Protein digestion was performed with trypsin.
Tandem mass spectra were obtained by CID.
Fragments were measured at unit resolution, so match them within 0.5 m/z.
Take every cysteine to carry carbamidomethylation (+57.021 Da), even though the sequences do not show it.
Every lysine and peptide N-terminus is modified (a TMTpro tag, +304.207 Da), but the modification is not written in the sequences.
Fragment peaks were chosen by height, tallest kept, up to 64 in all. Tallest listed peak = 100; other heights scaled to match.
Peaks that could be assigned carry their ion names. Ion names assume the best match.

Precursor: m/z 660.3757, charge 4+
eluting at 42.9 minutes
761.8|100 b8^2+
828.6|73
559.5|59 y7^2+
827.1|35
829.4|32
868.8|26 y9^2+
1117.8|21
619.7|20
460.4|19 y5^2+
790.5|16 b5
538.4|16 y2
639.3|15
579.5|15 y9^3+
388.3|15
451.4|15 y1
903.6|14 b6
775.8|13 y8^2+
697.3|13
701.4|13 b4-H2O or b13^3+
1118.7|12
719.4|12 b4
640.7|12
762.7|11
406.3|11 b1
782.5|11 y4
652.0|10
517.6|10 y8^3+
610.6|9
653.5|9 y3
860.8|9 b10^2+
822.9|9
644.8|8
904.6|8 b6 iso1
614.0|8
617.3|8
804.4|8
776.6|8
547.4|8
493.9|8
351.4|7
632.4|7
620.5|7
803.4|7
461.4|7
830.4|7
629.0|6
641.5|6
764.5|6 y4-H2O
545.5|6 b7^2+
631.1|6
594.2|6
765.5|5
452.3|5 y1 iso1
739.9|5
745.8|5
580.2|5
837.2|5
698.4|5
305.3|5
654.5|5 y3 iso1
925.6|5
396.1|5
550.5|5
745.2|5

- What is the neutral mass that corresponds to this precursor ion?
  Applying (m/z − 1.00728) × 4 yields 2637.474 Da.

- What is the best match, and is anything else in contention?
  1. TPSEALWKPTHEDSK (very strong)

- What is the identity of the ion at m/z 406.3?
  What appears at m/z 406.3 is b1, namely the first residue (T), charge 1+.

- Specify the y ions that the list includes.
  y1, y2, y3, y4, y5, y7, y8 and y9.

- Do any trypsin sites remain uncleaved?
  Zero.